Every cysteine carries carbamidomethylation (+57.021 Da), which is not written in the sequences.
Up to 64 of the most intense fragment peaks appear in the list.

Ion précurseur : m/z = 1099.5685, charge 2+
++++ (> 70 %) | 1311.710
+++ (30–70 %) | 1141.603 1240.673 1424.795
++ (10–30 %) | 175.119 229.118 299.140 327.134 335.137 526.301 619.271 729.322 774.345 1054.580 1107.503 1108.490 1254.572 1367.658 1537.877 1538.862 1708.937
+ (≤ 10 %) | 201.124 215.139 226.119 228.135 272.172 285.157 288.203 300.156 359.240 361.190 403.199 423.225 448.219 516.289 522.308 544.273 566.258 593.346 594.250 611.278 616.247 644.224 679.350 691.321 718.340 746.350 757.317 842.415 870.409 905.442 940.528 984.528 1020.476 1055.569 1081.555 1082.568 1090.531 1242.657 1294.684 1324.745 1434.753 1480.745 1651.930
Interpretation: YYYGNLIAVSNSFLAYAIR (prob. 99%)
PTMs: none | Monoisotopic mass: 2197.1208 Da | Matched intensity: 59% | Cleavages seen: 15 of 18 | Source protein: Enhancer of mRNA-decapping protein 4 (EDC4, Q6P2E9) | Species: Homo sapiens | Order taken from the database: S12-L14
What each peak is:
m/z 175.119: y1
m/z 288.203: y2
m/z 359.240: y3
m/z 522.308: y4
m/z 593.346: y5
m/z 940.528: y8
m/z 1054.580: y9
m/z 1141.603: y10
m/z 1240.673: y11
m/z 1311.710: y12
m/z 1424.795: y13
m/z 1537.877: y14
m/z 1651.930: y15
m/z 1708.937: y16
m/z 327.134: b2
m/z 774.345: b6
m/z 1294.684: y12-17
m/z 757.317: b6-17
m/z 870.409: b7-17
m/z 299.140: a2
m/z 746.350: a6
m/z 228.135: internal-NL
m/z 285.157: internal-GNL
m/z 335.137: internal-YGN
m/z 448.219: internal-YGNL

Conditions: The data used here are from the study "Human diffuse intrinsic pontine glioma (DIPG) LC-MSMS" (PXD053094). Biological source: Homo sapiens. The sample: material: anti-Flag immunoprecipitate from whole-cell lysate; extract: Flag affinity pull-down, SDS-PAGE gel bands. Digest: trypsin. Acquired on Q Exactive HF with HCD.